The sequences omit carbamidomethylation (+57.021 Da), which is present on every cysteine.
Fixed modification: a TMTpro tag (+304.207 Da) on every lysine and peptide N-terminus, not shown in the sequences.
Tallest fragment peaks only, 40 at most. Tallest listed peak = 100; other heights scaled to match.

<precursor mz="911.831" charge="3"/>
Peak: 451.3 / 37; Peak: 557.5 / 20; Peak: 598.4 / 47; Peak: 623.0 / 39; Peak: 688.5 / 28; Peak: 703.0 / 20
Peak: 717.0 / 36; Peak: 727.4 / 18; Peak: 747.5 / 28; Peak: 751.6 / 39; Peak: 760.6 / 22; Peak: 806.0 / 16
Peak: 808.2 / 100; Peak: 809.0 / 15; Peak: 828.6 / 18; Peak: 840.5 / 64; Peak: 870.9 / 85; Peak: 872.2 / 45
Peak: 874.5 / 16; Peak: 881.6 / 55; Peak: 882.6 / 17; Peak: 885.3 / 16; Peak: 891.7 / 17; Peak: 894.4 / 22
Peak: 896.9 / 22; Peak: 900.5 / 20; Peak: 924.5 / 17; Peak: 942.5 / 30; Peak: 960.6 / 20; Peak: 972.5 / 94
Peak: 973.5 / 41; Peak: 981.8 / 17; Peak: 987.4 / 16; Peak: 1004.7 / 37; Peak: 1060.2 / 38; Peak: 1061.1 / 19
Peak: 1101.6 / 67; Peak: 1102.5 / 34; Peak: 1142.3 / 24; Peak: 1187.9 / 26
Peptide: PASSNLLSGLMGSLEPTTSLLGQR, 0.60
Measured neutral mass: 2732.471 Da
Annotated peaks: 972.5: y9 | 1101.6: y10 | 874.5: b6 | 688.5: b11^2+ | 717.0: b12^2+ | 760.6: b13^2+ | 881.6: b15^2+ | 1187.9: b21^2+ | 751.6: b13-18^2+ | 808.2: b14-18^2+ | 987.4: y19^2+ or b7 | 973.5: y9 iso1 | 1102.5: y10 iso1

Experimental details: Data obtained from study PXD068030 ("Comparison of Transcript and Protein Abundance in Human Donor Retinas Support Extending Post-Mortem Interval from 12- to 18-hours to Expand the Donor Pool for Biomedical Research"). The sample comes from Homo sapiens. Sample conditions: material: retina (macular punch inferior to fovea); mixed in multiplex: post-mortem interval 12 h and 18 h, 7 donors; fraction: high pH fraction 34% acetonitrile. Proteins were digested with trypsin. Instrument and fragmentation method: Orbitrap Eclipse, CID. Fragment masses are of low resolution, good to about 0.5 m/z.